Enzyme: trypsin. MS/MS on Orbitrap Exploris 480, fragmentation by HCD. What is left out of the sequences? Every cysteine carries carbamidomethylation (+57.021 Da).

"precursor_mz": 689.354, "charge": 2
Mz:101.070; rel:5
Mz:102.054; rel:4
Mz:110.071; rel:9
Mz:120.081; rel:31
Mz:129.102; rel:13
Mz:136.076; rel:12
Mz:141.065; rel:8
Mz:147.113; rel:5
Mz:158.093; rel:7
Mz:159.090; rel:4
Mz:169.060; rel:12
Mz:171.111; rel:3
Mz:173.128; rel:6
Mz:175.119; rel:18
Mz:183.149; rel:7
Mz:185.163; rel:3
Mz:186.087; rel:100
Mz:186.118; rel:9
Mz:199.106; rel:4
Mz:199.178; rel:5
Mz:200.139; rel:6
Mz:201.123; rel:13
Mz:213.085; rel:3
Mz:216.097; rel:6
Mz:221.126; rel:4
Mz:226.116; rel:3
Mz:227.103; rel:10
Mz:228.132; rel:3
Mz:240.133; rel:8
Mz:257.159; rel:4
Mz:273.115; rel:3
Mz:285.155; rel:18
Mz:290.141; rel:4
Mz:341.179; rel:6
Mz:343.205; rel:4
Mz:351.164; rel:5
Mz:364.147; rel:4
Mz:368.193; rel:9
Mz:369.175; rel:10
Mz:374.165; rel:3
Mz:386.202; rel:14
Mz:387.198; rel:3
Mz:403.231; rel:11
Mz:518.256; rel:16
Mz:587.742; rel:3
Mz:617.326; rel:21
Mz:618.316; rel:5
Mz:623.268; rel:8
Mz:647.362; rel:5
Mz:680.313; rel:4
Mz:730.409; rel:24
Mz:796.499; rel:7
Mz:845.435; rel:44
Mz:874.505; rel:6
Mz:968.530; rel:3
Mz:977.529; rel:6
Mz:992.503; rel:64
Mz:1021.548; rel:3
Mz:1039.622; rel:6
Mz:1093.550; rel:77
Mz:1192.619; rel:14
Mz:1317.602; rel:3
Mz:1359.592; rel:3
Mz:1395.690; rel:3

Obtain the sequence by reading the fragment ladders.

The precursor ion (m/z 689.354, charge 2+) has a neutral mass of 1376.693 Da.

y ladder (C-terminus first), start = water + proton (19.018):
y1 175.119: +156.101 = R
y3 403.231: +228.112 = a gap that fits D + L/I, or E + V, or M + P (order open)
y4 518.256: +115.025 = D
y5 617.326: +99.070 = V
y6 730.409: +113.083 = L/I
y7 845.435: +115.026 = D
y8 992.503: +147.068 = F
y9 1093.550: +101.047 = T
y10 1192.619: +99.069 = V
How far from the last y ion to MH+? 185.08 = a gap that fits A + N, or G + Q (order open)

For the b series, read from the N-terminus and start from a proton (1.007):
b2 186.087: +185.080 = a gap that fits A + N, or G + Q (order open)
b3 285.155: +99.068 = V
b4 386.202: +101.047 = T

Result: [185.080 Da]VTFDLVD[228.112 Da]R, incomplete where a mass is shown. L stands for leucine or isoleucine, which have the same mass.

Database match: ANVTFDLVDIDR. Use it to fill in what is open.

Gap 185.080 -> AN (185.080)
Gap 228.112 -> ID (228.111)
Its calculated mass is 1376.694 Da, and the precursor gives 1376.693.

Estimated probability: 0.99
Assigned peaks:
175.119: y1
403.231: y3
518.256: y4
617.326: y5
730.409: y6
845.435: y7
992.503: y8
1093.550: y9
1192.619: y10
186.087: b2
285.155: b3
386.202: b4
169.060: b2-17
368.193: b4-18
369.175: b4-17
158.093: a2
257.159: a3
173.128: int VT-28
201.123: int VT
364.147: int TFD
120.081: Imm-F